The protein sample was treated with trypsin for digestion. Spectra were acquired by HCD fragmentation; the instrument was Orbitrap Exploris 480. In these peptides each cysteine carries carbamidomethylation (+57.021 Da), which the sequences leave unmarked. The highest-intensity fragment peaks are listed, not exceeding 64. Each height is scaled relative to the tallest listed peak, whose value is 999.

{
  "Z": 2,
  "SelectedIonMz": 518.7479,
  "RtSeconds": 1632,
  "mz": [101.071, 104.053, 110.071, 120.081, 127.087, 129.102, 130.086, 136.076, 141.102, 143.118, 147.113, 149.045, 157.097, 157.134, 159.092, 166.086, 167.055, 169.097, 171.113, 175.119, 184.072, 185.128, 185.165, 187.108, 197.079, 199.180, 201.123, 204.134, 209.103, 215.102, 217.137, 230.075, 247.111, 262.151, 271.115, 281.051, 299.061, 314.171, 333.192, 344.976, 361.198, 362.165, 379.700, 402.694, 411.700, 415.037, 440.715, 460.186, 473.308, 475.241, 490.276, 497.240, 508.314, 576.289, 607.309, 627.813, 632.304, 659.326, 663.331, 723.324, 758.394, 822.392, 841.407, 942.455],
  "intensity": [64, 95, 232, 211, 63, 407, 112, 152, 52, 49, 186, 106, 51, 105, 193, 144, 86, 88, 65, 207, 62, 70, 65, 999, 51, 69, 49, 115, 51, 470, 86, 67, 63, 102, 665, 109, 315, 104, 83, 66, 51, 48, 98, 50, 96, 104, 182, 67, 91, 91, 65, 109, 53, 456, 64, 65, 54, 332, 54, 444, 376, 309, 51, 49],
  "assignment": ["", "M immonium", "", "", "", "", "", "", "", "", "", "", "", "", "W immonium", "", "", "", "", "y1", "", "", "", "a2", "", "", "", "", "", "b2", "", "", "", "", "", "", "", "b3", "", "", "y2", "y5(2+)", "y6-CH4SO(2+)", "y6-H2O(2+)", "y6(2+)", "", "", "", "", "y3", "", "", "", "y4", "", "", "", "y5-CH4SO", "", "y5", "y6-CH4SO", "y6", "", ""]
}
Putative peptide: DVVM[Oxidation]TNWR - near certain, 99%
Calculated mass: 1035.4808 Da
Cleavages seen: 6 of 7
Stretches of unproven order: D1-V2